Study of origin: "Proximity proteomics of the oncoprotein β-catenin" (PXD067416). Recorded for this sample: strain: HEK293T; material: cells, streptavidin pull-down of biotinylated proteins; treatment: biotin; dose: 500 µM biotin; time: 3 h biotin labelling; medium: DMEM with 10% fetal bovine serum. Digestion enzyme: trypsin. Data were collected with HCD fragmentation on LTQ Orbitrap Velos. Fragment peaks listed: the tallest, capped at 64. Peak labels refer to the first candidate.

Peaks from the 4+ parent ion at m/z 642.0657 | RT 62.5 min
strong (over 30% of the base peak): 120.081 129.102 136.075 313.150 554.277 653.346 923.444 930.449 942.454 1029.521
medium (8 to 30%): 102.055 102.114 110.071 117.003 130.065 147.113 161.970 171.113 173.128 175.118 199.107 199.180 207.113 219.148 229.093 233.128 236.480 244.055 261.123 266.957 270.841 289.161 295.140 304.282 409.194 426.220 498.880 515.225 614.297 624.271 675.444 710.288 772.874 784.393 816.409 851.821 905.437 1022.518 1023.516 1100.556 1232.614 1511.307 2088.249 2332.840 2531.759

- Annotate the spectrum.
  102.055 (imm. E) | 110.071 (imm. H) | 120.081 (imm. F) | 129.102 (b2++) | 136.075 (imm. Y) | 171.113 (internal-AV) | 175.118 (y1) | 199.107 (internal-PT) | 289.161 (y2) | 295.140 (internal-PTN-H2O) | 313.150 (internal-PTN) | 409.194 (y3-NH3) | 426.220 (y3) | 515.225 (internal-PTNMA) | 554.277 (y4) | 614.297 (internal-PTNMAV) | 653.346 (y5) | 816.409 (y6) | 905.437 (b8-H2O) | 923.444 (b8) | 930.449 (y7) | 1022.518 (b9) | 1023.516 (b9 13C) | 1029.521 (y8) | 1100.556 (y9)

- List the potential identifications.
  KKDSETSFVPTNMAVNYVQHNR
Conf.: 99%

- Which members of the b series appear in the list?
  b2, b8 and b9.

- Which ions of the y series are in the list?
  y1, y2, y3, y4, y5, y6, y7, y8 and y9.

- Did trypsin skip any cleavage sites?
  Yes, 2; the enzyme did not cut after K1 and K2.